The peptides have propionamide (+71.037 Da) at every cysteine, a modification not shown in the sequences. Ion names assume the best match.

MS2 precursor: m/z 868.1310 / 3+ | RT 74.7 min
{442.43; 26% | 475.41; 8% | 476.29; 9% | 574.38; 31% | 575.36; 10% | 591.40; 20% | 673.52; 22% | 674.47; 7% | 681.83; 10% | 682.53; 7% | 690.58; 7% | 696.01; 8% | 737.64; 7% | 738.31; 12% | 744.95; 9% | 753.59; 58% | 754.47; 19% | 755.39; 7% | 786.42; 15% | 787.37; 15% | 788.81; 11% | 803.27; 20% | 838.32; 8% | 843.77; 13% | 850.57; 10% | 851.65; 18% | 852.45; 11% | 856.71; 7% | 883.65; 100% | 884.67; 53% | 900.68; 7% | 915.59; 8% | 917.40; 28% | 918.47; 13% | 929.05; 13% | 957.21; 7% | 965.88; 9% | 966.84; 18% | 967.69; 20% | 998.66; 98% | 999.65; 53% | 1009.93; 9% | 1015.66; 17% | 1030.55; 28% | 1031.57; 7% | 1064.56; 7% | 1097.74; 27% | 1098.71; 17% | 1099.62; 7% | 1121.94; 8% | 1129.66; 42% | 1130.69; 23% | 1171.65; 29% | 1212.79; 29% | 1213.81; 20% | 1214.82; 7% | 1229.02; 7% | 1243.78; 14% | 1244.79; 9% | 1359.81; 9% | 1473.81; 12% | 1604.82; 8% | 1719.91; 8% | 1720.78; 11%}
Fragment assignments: {"442.43": "y8 2+", "475.41": "y4", "574.38": "y5", "575.36": "y5 M+1", "591.40": "b5", "673.52": "y6", "674.47": "y6 M+1", "696.01": "b11 2+", "737.64": "y13 2+", "753.59": "b12 2+", "803.27": "b13 2+", "843.77": "y15 2+", "851.65": "b14-H2O 2+", "883.65": "y8", "884.67": "y8 M+1", "917.40": "b7", "918.47": "b7 M+1", "965.88": "b16 2+", "998.66": "y9", "999.65": "y9 M+1", "1030.55": "b8", "1031.57": "b8 M+1", "1064.56": "b18 2+", "1097.74": "y10", "1098.71": "y10 M+1", "1121.94": "b19 2+", "1129.66": "b9", "1130.69": "b9 M+1", "1212.79": "y11", "1213.81": "y11 M+1", "1229.02": "b21 2+", "1243.78": "b10", "1244.79": "b10 M+1", "1359.81": "y12", "1473.81": "y13", "1604.82": "b13", "1719.91": "b14", "1720.78": "b14 M+1"}
Possible identities: {"YKEGLYYLVNFDVDPLVVNTLK": 0.99}
Mods: none
Calculated mass: 2601.3730 Da
Matched intensity: 75%
Precursor neutral mass: 2601.371 Da
Order not shown by the fragments: Y1-L5, P15-L16, T20-L21

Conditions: Protease: trypsin. Which instrument and fragmentation? LTQ Orbitrap Velos and CID. Fragment tolerance: 0.5 m/z.